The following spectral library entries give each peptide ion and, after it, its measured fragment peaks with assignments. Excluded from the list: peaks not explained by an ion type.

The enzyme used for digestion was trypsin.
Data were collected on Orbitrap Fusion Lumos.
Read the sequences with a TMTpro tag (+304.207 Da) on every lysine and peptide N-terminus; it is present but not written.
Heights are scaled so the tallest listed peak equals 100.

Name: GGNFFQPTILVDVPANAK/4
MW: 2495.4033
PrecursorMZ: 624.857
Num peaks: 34
120.080 62 immonium F
169.097 5 int. PA
181.097 19 int. PT-H2O
199.107 6 int. PT
276.133 9 int. FQ
283.139 5 int. PAN
294.180 10 int. PTI-H2O
305.213 3 intact tag
312.191 11 int. PTI
328.186 7 int. LVD
362.235 3 b1
394.234 6 y5-NH3^2
402.747 12 y5^2
419.256 5 b2
425.275 8 int. PTIL
451.319 27 y1
505.305 4 a3
522.356 17 y2
533.299 60 b3
619.371 4 y3-NH3
636.398 21 y3
639.370 13 int. PTILVD
652.372 20 a4
680.367 100 b4
690.408 3 y4-NH3
707.435 11 y4
787.463 5 y5-NH3
799.440 12 a5
804.488 32 y5
827.435 43 b5
927.498 7 a6
955.493 44 b6
1018.583 4 y7
1135.584 4 b8-H2O
P(correct): 0.99

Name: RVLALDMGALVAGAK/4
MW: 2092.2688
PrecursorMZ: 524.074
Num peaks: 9
451.318 43 y1
486.809 17 b6^2
522.357 11 y2
579.375 32 y3
580.840 44 b8^2
616.359 100 b9^2
650.415 16 y4
672.900 45 b10^2
1231.708 14 b9
P(correct): 0.99

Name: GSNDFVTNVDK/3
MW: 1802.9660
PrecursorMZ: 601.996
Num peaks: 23
120.081 33 immonium F
216.098 10 int. TN
305.215 4 intact tag
315.166 2 int. VTN
362.235 6 b1
449.268 5 b2
451.319 29 y1
548.336 2 y2-H2O
563.309 10 b3
566.346 61 y2
661.310 2 b4-NH3
665.414 14 y3
678.337 100 b4
762.431 3 y4-NH3
779.459 7 y4
797.409 9 a5
825.405 47 b5
863.480 5 y5-NH3
880.505 9 y5
896.480 2 a6
924.475 11 b6
1007.512 2 b7-H2O
1025.519 2 b7
P(correct): 0.99

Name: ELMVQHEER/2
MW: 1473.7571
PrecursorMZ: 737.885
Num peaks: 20
175.119 48 y1
304.161 87 y2
406.261 15 a1
434.257 70 b1
547.341 36 b2
553.234 22 y4-NH3
570.261 32 y4
586.308 31 b7^2
650.830 28 b8^2
678.381 72 b3
698.320 24 y5
728.877 24 p-H2O^2
729.372 63 p-NH3^2
777.448 54 b4
797.388 25 y6
905.509 75 b5
928.429 32 y7
1041.513 100 y8
1042.564 18 b6
1171.608 19 b7
P(correct): 0.99

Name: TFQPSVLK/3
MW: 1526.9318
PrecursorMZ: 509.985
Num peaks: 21
120.081 18 immonium F
167.081 13 int. PS-H2O
185.092 8 int. PS
266.150 9 int. PSV-H2O
276.134 4 int. FQ
284.159 7 int. PSV
305.214 8 intact tag
406.261 57 b1
424.282 4 y5^2
451.319 86 y1
525.334 11 a2
535.319 9 b2-H2O
553.329 75 b2
564.403 85 y2
653.392 17 a3
663.471 20 y3
681.388 100 b3
750.501 15 y4
847.461 20 b5-H2O
847.557 14 y5
865.470 8 b5
P(correct): 0.99

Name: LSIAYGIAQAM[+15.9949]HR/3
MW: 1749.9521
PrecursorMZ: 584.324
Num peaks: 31
136.075 48 immonium Y
175.118 9 y1
221.092 5 int. YG
312.178 7 y2
321.143 6 y5-NH3^2
365.177 9 y6^2
395.215 6 y3-CH4SO
418.298 17 b1
459.212 5 y3
466.251 17 y4-CH4SO
487.319 12 b2-H2O
505.329 48 b2
530.249 19 y4
590.418 11 a3
594.309 27 y5-CH4SO
600.402 14 b3-H2O
618.413 60 b3
658.307 18 y5
665.346 61 y6-CH4SO
689.450 100 b4
712.317 5 y6-NH3
729.344 41 y6
778.432 9 y7-CH4SO
835.451 31 y8-CH4SO
842.429 5 y7
852.513 10 b5
899.449 17 y8
909.534 55 b6
998.515 19 y9-CH4SO
1062.516 5 y9
1069.549 6 y10-CH4SO
P(correct): 0.99